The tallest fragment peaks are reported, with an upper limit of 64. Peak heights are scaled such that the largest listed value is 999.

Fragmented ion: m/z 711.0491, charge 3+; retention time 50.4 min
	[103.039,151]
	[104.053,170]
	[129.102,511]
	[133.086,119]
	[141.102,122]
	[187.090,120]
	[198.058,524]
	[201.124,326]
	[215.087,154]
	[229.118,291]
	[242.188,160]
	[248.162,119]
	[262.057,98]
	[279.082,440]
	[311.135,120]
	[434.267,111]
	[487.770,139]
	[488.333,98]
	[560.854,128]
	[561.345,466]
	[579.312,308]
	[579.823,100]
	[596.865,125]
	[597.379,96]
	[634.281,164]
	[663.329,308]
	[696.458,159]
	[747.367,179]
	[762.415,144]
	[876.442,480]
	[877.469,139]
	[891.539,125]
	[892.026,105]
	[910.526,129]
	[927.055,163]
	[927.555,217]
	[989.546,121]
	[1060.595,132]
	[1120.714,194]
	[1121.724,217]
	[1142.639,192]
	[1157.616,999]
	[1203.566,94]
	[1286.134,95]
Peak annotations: imm(M) at 104.053; y1-H2O at 129.102; b2-CH4SO at 215.087; y2 at 248.162; b2 at 279.082; y4 at 434.267; b9(2+) at 487.770; y11(2+) at 579.312; b6 at 634.281; y6 at 663.329; b7 at 747.367; y8 at 876.442; b9-CH4SO at 910.526; y11 at 1157.616
Proposed sequence: MM[+15.9949]ANGILKVPAINVNDSVTK
Probability correct: 70%
Next best: M[+15.9949]MANGILKVPAINVNDSVTK (20%)
Precursor neutral mass: 2130.125 Da

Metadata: The sample material stems from Homo sapiens. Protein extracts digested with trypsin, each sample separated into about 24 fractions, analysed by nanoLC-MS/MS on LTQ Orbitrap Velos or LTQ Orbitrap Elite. enzyme=trypsin. Fragmentation by HCD.